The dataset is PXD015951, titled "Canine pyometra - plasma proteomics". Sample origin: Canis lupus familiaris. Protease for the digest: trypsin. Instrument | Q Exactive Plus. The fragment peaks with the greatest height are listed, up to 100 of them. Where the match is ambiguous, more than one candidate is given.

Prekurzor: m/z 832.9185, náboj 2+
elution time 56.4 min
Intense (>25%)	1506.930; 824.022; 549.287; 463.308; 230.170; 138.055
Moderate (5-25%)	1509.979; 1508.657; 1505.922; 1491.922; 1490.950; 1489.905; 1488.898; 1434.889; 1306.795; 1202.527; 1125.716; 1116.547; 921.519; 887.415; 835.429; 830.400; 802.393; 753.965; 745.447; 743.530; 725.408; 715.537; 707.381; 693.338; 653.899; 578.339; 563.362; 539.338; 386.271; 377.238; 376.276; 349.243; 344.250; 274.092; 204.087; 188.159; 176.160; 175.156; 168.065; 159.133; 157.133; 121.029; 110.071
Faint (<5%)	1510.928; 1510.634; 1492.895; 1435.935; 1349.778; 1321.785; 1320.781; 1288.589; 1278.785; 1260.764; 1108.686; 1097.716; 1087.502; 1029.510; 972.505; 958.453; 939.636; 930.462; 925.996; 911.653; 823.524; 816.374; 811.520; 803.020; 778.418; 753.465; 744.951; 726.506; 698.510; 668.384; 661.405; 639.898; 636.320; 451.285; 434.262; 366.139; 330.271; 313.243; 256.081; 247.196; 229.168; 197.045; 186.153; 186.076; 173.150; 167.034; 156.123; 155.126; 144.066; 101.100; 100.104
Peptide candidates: {"(+229.16)-FGDSGHGAEDSK(+229.16)": "99%"}
Calculated monoisotopic mass: 1663.8208 Da
Mass error: +1.0 ppm
Matched intensity: 35%
Bonds covered: 11 of 11
Neutral mass: 1663.822 Da
Stretches of unproven order: none
Fragment ions:
230.170	tag ion
463.308	y2
549.287	b3
376.276	y1
1202.527	b10
835.429	y6
1116.547	y9
830.400	b6
377.238	b1
349.243	a1
887.415	b7
578.339	y3
110.071	imm. H
693.338	b5
707.381	y4
1087.502	b9
636.320	b4
972.505	y7
1288.589	y11
778.418	y5
434.262	b2
1029.510	y8
930.462	a8
958.453	b8
Another precursor seems to contribute: (+229.16)-RK(+229.16)PVGEYK(+229.16) (2+, m/z 832.53): y2 539.338, y3 668.384, y4 725.408, b2 743.530, y6 921.519, b6 1125.716, y7 1278.785